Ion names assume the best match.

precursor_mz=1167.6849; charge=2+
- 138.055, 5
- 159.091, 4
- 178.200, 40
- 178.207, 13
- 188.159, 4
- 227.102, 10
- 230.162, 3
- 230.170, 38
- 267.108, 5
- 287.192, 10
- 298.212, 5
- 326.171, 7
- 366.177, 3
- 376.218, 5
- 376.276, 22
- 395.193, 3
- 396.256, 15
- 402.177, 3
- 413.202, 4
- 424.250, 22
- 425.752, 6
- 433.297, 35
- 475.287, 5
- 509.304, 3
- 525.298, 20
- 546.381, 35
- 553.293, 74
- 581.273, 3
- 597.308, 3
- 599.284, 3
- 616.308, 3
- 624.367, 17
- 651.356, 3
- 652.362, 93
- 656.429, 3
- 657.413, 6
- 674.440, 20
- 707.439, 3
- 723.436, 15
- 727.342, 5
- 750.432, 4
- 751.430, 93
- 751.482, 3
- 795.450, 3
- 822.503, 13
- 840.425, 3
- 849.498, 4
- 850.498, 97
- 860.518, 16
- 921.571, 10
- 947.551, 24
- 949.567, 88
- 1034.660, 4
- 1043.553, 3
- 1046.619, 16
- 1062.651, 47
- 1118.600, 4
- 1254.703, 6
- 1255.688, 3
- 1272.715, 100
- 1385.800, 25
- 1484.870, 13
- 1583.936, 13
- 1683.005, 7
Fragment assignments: 159.091 [Imm-W], 227.102 [int(PE)], 230.170 [whole tag], 267.108 [int(HE)], 287.192 [b1], 298.212 [int(VVV)], 326.171 [int(PEV)], 366.177 [int(HEV)], 376.276 [y1], 396.256 [a2], 402.177 [int(SWQ)], 413.202 [int(PEVS)], 424.250 [b2], 433.297 [y2], 525.298 [a3], 546.381 [y3], 553.293 [b3], 599.284 [int(PEVSW)], 624.367 [a4], 652.362 [b4], 656.429 [y4-18], 657.413 [y4-17], 674.440 [y4], 723.436 [a5], 727.342 [int(PEVSWQ)], 751.430 [b5], 822.503 [a6], 850.498 [b6], 860.518 [y5], 921.571 [a7], 947.551 [y6], 949.567 [b7], 1034.660 [a8], 1046.619 [y7], 1062.651 [b8], 1254.703 [y9-18], 1255.688 [y9-17], 1272.715 [y9], 1385.800 [y10], 1484.870 [y11], 1583.936 [y12], 1683.005 [y13]
Candidate: (tmt)-GHEVVVVIPEVSWQLGK(tmt) (confidence 99%)
Modifications: a TMT 6/10/11-plex tag on the N-terminus and a TMT 6/10/11-plex tag on K17
Chemical formula: C103[13C]8H178N24[15N]2O28
Calculated mass: 2333.3513 Da
Matched intensity: 89%
Species: Mus musculus
Order not shown by the fragments: P9-E10

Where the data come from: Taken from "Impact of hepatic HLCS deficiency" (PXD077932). The sample was sourced from Mus musculus. Recorded for this sample: run type: fraction series; material: liver; genotype: Hlcs floxed; time: 24 h fasted; tmt mix: eGFP-injected control and iCre-injected Hlcs liver knockout; fraction: 9. Peptides were produced with trypsin as the protease. The fragmentation method was HCD, and the measurements were made on Orbitrap Fusion Lumos.